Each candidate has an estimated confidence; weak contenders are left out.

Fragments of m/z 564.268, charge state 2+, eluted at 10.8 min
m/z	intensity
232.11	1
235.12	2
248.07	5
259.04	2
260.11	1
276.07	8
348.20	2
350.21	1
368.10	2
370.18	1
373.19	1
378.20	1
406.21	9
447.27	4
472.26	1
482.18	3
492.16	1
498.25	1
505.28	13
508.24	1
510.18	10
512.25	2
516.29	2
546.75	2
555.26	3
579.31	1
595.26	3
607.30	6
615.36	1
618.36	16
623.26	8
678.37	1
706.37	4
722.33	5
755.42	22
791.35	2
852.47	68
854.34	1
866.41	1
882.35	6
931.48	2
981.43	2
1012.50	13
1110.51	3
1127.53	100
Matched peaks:
ion	m/z
int(PH)	235.12
a2	248.07
b2	276.07
int(PHI)	348.20
int(IVC(cam))	373.19
y3	406.21
int(PHIV)	447.27
int(IVC(cam)V)	472.26
a4	482.18
y4	505.28
int(C(cam)PHI)	508.24
b4	510.18
parent-H2O++	555.26
a5	595.26
int(PHIVC(cam))	607.30
y5	618.36
b5	623.26
int(PHIVC(cam)V)	706.37
b6	722.33
y6	755.42
y7	852.47
b7	882.35
b8	981.43
y8	1012.50
parent	1127.53
Peptide call: DC(cam)PHIVC(cam)VK
Chance of being right: 99%
Other possibilities: none in contention
Mods: carbamidomethylation on C2 and carbamidomethylation on C7
Calculated monoisotopic mass: 1126.5263 Da
Bonds covered: 8 of 8
Taxon: Akkermansia muciniphila
Precursor neutral mass: 1126.521 Da
Residues the ladder does not order: none

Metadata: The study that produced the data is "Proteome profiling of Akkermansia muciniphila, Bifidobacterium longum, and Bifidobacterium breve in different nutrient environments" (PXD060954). The origin of the sample is Akkermansia muciniphila ATCC BAA-835. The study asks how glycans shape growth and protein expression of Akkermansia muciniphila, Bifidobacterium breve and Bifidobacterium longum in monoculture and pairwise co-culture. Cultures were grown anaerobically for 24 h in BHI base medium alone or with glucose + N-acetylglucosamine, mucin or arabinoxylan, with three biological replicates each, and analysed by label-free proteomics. Conditions of this sample: strain: ATCC BAA-835; treatment: monoculture; medium: BHI base medium; material: cell pellet; time: 24 h. Enzyme: trypsin. MS used: timsTOF Pro.